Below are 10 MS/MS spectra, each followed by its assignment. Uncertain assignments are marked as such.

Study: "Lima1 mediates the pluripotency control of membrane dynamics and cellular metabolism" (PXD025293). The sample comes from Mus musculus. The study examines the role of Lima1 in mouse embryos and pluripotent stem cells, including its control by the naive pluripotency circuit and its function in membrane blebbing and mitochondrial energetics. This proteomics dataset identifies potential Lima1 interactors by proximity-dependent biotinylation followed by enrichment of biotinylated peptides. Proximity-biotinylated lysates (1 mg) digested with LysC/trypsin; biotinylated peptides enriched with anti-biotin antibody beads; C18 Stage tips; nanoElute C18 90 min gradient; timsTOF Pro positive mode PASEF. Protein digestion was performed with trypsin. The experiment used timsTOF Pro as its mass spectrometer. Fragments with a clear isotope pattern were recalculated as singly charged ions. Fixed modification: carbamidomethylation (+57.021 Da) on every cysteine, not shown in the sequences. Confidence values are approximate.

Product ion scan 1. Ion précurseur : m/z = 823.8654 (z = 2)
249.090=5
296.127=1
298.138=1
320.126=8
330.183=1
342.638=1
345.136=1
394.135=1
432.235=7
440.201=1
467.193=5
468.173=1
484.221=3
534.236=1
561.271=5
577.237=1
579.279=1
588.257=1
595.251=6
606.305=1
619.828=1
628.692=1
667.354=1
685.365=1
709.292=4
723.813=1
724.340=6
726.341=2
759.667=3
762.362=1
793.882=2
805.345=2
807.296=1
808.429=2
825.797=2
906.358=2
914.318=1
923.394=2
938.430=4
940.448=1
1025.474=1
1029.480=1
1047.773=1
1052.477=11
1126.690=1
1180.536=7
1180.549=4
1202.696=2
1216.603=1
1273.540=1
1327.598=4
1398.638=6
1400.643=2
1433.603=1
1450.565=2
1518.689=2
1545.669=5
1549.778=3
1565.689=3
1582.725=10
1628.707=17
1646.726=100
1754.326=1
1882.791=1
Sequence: TM[Oxidation]AFQNDVYEWAR [firm]
Peak assignments: 249.090 (b2), 320.126 (b3), 432.235 (y3), 467.193 (b4), 561.271 (y4), 577.237 (b5-H2O), 595.251 (b5), 709.292 (b6), 724.340 (y5), 807.296 (b7-NH3), 906.358 (b8-NH3), 923.394 (b8), 938.430 (y7), 1052.477 (y8), 1180.536 (y9), 1327.598 (y10), 1398.638 (y11), 1545.669 (y12), 1646.726 (parent)

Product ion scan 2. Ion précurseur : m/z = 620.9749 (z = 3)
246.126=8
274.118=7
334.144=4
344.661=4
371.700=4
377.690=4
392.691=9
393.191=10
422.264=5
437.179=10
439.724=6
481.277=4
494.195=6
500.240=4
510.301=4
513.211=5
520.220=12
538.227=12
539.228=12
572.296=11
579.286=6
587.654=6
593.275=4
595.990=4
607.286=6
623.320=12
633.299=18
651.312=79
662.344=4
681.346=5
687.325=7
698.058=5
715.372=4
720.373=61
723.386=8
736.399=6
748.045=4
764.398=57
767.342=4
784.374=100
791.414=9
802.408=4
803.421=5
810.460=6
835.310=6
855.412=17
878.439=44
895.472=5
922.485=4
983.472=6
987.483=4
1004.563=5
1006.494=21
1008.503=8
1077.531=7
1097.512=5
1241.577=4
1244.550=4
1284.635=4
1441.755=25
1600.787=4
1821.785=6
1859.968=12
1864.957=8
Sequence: QYYT[Dehydrated]LLNQAPDM[Oxidation]LHR [good]
Peak assignments: 274.118 (b2-H2O), 392.691 (y6++), 437.179 (b3-H2O), 513.211 (internal DM[Oxidation]LH), 520.220 (b4-H2O), 538.227 (b4), 572.296 (y4), 623.320 (a5), 633.299 (b5-H2O), 651.312 (b5), 662.344 (y11++), 687.325 (y5), 720.373 (y6-CH4SO), 736.399 (a6), 764.398 (b6), 767.342 (y6-NH3), 784.374 (y6), 791.414 (y7-CH4SO), 855.412 (y7), 878.439 (b7), 983.472 (y8), 1006.494 (b8), 1077.531 (b9), 1097.512 (y9)

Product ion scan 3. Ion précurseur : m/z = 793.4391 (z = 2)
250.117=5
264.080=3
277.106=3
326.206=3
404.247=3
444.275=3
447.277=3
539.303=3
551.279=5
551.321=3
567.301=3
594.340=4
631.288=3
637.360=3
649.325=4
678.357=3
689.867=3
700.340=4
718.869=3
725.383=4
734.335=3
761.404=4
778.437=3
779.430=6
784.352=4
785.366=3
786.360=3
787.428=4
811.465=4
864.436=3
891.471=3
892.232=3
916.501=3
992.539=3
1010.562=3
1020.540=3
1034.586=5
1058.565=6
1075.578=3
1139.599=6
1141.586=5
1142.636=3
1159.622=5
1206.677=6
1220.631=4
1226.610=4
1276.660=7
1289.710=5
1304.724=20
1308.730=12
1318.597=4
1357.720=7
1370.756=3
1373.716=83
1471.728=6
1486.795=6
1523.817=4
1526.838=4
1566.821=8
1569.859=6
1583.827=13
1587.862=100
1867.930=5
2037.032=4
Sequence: VLPHFNVLFDGLSK [firm]
Peak assignments: 404.247 (y4), 447.277 (b4), 594.340 (b5), 649.325 (y6-NH3), 678.357 (y12-H2O++), 761.404 (y7-H2O), 779.430 (y7), 992.539 (y9), 1139.599 (y10), 1276.660 (y11), 1373.716 (y12), 1486.795 (y13)

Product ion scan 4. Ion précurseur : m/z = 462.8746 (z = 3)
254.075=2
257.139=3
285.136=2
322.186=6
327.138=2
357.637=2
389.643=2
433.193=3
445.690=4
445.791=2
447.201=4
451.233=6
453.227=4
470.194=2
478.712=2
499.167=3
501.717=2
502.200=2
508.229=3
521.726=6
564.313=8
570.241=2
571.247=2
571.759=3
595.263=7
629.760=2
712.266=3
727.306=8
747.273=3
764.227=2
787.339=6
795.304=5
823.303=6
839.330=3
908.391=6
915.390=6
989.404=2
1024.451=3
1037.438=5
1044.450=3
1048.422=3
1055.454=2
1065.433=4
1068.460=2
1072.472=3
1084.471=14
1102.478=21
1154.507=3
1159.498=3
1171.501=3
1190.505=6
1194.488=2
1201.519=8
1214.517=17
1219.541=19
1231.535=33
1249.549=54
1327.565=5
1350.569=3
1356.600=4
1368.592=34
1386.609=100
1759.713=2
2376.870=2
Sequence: HFSVEGQLEFR plus a calcium ion in place of two protons (+37.947 Da), site not determined [good]
Peak assignments: 257.139 (a2), 285.136 (b2), 322.186 (y2), 451.233 (y3), 453.227 (b4-H2O), 508.229 (y8++), 564.313 (y4), 795.304 (a7), 823.303 (b7), 1037.438 (a9), 1048.422 (b9-NH3), 1065.433 (b9), 1084.471 (y9-H2O), 1102.478 (y9), 1194.488 (b10-H2O), 1231.535 (y10-H2O), 1249.549 (y10), 1386.609 (parent)

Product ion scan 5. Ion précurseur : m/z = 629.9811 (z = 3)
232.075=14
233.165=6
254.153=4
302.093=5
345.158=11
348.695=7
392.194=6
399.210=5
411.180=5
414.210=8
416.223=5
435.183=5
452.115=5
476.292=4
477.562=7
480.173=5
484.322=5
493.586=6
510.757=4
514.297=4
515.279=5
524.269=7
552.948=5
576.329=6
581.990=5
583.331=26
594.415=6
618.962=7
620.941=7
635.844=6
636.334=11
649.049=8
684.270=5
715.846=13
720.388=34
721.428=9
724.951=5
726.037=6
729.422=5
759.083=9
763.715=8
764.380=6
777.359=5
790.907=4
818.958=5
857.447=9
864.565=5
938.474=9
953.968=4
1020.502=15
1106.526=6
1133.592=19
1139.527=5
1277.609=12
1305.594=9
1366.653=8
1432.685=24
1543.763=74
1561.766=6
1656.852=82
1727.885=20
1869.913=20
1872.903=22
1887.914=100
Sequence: CAILCHIYHHALHSR [firm]
Peak assignments: 232.075 (b2), 345.158 (b3), 399.210 (y3), 411.180 (internal LCH), 414.210 (internal HIY), 510.757 (y8++), 583.331 (y5), 715.846 (y11++), 720.388 (y6), 857.447 (y7), 1020.502 (y8), 1133.592 (y9), 1305.594 (b10), 1543.763 (y12), 1656.852 (y13), 1727.885 (y14), 1887.914 (parent)

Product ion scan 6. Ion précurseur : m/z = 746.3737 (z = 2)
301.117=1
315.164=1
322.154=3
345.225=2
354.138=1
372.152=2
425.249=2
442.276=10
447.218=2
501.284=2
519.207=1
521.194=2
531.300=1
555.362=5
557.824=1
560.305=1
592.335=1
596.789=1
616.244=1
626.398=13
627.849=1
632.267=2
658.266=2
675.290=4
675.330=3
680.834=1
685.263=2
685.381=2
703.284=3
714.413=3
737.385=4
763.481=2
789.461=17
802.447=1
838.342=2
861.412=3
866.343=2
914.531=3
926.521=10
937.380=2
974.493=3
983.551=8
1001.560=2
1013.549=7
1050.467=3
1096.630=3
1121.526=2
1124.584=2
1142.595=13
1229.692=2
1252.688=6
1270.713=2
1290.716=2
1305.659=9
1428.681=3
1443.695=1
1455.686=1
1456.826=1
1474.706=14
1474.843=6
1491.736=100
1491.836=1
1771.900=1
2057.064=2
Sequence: WYESHYALPLGR [firm]
Peak assignments: 322.154 (a2), 345.225 (y3), 425.249 (y4-NH3), 442.276 (y4), 555.362 (y5), 626.398 (y6), 675.290 (a5), 703.284 (b5), 789.461 (y7), 866.343 (b6), 926.521 (y8), 937.380 (b7), 1013.549 (y9), 1050.467 (b8), 1124.584 (y10-H2O), 1142.595 (y10), 1305.659 (y11), 1491.736 (parent)

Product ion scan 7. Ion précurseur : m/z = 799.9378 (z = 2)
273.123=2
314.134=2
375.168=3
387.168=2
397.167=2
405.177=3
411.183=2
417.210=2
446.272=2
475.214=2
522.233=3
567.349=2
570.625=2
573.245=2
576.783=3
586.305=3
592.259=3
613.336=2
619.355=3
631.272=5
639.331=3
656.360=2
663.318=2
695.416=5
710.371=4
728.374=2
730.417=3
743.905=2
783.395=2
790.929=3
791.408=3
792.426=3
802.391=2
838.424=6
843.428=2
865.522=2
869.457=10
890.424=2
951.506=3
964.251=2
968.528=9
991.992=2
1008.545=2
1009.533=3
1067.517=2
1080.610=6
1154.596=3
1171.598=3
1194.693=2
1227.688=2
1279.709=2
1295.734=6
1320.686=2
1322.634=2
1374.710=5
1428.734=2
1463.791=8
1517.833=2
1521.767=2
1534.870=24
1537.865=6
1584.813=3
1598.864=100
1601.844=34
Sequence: GM[Oxidation]VTILVHNTASALR [fair]
Peak assignments: 387.168 (b4-H2O), 405.177 (b4), 446.272 (y4), 567.349 (b6-CH4SO), 613.336 (b6-H2O), 730.417 (b7), 790.929 (parent-H2O++), 869.457 (y8), 951.506 (y9-NH3), 968.528 (y9), 1194.693 (y11), 1295.734 (y12), 1598.864 (parent)

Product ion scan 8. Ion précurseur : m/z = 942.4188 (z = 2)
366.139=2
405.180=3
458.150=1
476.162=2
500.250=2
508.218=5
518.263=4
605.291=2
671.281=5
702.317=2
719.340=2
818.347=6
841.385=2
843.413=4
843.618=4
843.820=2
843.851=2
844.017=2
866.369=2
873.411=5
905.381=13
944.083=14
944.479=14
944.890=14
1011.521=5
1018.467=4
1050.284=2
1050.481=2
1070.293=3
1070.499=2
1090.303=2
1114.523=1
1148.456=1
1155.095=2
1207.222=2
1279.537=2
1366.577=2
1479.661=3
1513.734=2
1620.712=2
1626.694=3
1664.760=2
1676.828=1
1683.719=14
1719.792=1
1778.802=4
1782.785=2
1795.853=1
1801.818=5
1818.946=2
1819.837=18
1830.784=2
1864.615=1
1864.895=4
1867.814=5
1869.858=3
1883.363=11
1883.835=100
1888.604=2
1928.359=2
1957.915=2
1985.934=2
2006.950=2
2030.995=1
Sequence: TVGM[Oxidation]LSNMISFYDM[Dioxidation]AR [speculative] or TVGM[Oxidation]LSNM[Dioxidation]ISFYDMAR [speculative]
Peak assignments (first sequence): 405.180 (b4), 500.250 (b5-H2O), 518.263 (b5), 605.291 (b6), 702.317 (b7-NH3), 719.340 (b7), 1279.537 (y10), 1366.577 (y11), 1479.661 (y12), 1626.694 (y13), 1683.719 (y14), 1782.785 (y15), 1883.835 (parent)

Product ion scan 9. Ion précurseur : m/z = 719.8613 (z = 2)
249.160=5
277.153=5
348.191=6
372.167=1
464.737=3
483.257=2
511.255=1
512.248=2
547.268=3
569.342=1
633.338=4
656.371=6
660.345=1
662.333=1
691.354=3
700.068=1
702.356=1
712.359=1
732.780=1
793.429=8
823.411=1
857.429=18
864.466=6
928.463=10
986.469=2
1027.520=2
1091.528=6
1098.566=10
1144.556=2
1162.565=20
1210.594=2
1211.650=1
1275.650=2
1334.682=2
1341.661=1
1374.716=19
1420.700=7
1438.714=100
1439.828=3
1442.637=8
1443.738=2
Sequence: YIAYAHSTIM[Oxidation]PR [firm]
Peak assignments: 249.160 (a2), 277.153 (b2), 348.191 (b3), 372.167 (internal YAH), 464.737 (y8++), 483.257 (a4), 511.255 (b4), 569.342 (y5-CH4SO), 633.338 (y5), 656.371 (y6-CH4SO), 702.356 (y6-H2O), 793.429 (y7-CH4SO), 857.429 (y7), 864.466 (y8-CH4SO), 928.463 (y8), 1091.528 (y9), 1098.566 (y10-CH4SO), 1144.556 (y10-H2O), 1162.565 (y10), 1211.650 (y11-CH4SO), 1275.650 (y11), 1438.714 (parent)

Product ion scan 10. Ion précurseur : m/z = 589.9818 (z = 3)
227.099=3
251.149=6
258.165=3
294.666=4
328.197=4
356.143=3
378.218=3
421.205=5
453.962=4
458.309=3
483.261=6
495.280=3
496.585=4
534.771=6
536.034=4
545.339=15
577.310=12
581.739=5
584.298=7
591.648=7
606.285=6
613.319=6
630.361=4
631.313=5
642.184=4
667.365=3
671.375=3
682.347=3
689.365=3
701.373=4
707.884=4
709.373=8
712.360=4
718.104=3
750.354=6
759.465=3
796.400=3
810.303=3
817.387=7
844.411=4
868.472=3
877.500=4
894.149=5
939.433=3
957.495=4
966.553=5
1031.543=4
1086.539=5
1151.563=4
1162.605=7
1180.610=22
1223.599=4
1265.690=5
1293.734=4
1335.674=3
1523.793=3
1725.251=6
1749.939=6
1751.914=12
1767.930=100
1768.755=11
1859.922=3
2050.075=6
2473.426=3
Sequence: EDRVISLSGEHSIIGR [good]
Peak assignments: 328.197 (y3-NH3), 458.309 (y4), 534.771 (b10-H2O++), 545.339 (y5), 682.347 (b6-H2O), 712.360 (b13++), 957.495 (b9), 1086.539 (b10), 1223.599 (b11), 1767.930 (parent)